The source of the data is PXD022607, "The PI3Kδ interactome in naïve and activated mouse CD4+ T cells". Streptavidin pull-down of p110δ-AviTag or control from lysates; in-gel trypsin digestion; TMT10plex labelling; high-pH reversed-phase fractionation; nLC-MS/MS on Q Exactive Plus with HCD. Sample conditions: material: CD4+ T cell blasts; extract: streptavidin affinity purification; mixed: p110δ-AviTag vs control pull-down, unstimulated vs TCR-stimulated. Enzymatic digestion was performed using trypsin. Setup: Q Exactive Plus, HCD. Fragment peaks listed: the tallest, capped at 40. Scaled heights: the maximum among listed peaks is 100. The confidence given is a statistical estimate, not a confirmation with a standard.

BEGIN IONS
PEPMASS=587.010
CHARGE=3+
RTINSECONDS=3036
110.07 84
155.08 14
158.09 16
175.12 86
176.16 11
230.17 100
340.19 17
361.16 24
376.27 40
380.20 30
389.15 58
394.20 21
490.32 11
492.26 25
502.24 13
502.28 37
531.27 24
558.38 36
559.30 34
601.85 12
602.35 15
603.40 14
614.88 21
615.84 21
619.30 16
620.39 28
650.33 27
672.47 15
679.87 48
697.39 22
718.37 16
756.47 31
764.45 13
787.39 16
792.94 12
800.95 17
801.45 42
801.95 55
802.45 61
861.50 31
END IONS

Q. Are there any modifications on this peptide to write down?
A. Yes. Modification(s): a TMT 6/10/11-plex tag on the N-terminus and a TMT 6/10/11-plex tag on K3.

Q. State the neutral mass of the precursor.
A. The neutral mass is 1758.008 Da, from (m/z − 1.00728) × 3.

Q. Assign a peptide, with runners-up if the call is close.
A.
  (tmt)-WDK(tmt)DNLQILR | near certain, 99%

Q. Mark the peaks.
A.
- y1-NH3, 158.09
- y1, 175.12
- intact tag, 230.17
- b4²⁺, 502.28
- b2, 531.27
- b5²⁺, 559.30
- y8²⁺, 614.88
- b6²⁺, 615.84
- b7²⁺, 679.87
- y6, 756.47

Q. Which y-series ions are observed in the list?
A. y1, y6 and y8.